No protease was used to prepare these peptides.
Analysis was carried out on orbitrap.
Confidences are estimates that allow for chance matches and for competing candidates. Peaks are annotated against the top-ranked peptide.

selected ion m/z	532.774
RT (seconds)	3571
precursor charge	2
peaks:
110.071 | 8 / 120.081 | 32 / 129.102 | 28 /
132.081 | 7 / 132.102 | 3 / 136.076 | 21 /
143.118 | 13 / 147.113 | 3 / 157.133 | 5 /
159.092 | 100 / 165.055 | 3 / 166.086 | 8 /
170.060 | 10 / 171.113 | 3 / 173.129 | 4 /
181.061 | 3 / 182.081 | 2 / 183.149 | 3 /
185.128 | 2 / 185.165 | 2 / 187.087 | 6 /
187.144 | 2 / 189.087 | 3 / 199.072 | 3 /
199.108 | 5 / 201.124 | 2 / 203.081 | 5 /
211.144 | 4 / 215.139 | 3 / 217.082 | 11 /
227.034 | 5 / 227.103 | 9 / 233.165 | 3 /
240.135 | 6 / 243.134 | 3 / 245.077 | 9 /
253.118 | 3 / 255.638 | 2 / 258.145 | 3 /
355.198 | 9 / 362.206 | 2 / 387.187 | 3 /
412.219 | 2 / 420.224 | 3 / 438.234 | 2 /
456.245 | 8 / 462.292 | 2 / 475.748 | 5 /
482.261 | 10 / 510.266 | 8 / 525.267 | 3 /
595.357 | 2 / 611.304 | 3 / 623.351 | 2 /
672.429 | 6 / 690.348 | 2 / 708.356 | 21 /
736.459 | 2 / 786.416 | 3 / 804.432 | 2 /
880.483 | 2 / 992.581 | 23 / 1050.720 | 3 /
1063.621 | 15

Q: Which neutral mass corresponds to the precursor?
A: The m/z less the proton mass (1.00728), all multiplied by 2, is 1063.533 Da.

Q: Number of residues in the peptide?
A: Number of residues: 9.

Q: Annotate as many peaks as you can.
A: y1 +F 166.086 | y2 +S 253.118 | y4 +KT 482.261 | y5 +E 611.304 | y6 +P 708.356 | b2 +GL 171.113 | y6-H2O 690.348 | a2 143.118 | internal-PEK 355.198 | internal-PEKT 456.245 | immonium F 120.081 | immonium W 159.092

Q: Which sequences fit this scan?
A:
#1 GLWPEKTSF 99%

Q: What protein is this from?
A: Very large A-kinase anchor protein (CRYBG3, Q68DQ2), residues 2211 to 2219.